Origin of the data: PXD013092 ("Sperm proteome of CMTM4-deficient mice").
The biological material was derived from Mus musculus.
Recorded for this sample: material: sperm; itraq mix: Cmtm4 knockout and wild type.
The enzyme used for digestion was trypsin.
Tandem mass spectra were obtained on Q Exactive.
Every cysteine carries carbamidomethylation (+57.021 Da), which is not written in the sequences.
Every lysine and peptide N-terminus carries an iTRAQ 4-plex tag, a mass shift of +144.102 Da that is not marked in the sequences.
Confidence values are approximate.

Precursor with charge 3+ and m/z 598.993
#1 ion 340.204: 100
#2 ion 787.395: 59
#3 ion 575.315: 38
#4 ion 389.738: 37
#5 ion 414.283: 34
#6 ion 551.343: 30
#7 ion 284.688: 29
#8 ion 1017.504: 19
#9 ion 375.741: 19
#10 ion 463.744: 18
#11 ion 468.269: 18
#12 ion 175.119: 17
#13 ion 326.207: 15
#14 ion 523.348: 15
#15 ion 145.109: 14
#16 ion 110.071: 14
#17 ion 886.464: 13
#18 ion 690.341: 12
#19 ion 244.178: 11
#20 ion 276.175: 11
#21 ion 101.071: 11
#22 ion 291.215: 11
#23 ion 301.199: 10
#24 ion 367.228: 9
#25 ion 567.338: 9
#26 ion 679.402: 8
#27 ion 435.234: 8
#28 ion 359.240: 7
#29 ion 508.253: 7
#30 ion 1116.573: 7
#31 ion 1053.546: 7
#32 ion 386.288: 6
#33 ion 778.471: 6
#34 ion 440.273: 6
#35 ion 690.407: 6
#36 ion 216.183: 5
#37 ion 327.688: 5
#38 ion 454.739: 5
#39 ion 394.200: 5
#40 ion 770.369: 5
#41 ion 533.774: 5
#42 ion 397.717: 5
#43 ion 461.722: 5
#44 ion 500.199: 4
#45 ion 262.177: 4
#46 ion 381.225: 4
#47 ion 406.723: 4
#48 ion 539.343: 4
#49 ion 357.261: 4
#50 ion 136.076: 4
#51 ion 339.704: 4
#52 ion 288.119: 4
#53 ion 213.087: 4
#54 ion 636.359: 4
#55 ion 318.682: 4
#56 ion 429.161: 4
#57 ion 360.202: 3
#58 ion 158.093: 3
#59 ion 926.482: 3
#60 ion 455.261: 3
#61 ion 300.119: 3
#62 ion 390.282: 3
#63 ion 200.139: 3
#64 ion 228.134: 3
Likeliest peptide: GVLHQVMVPDSEALR (almost certain)
Modified residues: only the fixed ones; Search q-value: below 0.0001; Organism: Mus musculus; Order not shown by the fragments: G1-V2, S11-E12, A13-L14
Assignments: y1+ = 175.119; y3+ = 359.240; y5+ = 575.315; y6+ = 690.341; y7+ = 787.395; y7++ = 394.200; y8+ = 886.464; y9+ = 1017.504; y10+ = 1116.573; b2+ = 301.199; b3+ = 414.283; b4+ = 551.343; b4++ = 276.175; b5+ = 679.402; b5++ = 340.204; b6+ = 778.471; b6++ = 389.738; b7++ = 455.261; y1-NH3+ = 158.093; y7-NH3+ = 770.369; b6-NH3++ = 381.225; a3+ = 386.288; a4+ = 523.348; internal QV-CO = 200.139; internal PD = 213.087; internal QV = 228.134; internal SEA = 288.119; internal PDS = 300.119; internal PDSE = 429.161; internal PDSEA = 500.199; imm. Q = 101.071; imm. H = 110.071; whole tag = 145.109